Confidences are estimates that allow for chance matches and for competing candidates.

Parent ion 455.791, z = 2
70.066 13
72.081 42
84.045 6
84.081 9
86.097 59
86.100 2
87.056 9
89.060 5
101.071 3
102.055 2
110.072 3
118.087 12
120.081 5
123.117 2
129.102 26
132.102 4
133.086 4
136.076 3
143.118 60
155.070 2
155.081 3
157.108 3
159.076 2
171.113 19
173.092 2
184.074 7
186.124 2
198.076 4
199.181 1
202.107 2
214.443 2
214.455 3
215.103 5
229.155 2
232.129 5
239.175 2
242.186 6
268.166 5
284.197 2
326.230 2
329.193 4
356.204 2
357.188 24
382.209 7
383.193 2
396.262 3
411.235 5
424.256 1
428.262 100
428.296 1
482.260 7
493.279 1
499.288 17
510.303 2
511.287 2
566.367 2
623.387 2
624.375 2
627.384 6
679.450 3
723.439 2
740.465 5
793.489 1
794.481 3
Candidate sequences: {"GLLKPGLNV": "near certain, 99%"}
PTMs: none; Formula: C42H75N11O11; Calculated mass: 909.5648 Da; Protein match: Probable rRNA-processing protein EBP2 (EBNA1BP2, Q99848); Residues: 30-38; Species: Homo sapiens; Residues whose order the peaks leave open: G1-L2, P5-G6
Peak labels: imm(P) 70.066, imm(V) 72.081, imm(K-NH3) 84.081, imm(L/I) 86.097, imm(N) 87.056, y1 118.087, a2 143.118, int. PG 155.081, b2 171.113, y2-NH3 215.103, y2 232.129, int. LK 242.186, int. PGL 268.166, b3 284.197, int. PGLN 382.209, int. LKPG 396.262, y5-NH3 482.260, y5 499.288, b6 566.367, y6 627.384, b7 679.450, y7-NH3 723.439, y7 740.465, b8 793.489

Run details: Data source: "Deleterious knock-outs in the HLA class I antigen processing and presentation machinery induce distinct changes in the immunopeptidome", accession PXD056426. Sample species: Homo sapiens. Recorded for this sample: strain: HAP1; material: cultured cells; extract: HLA class I immunopeptides (W6/32 immunoprecipitation). Measurement was carried out with no protease digestion. Peptides were fragmented with HCD and the spectra were recorded on Q Exactive HF.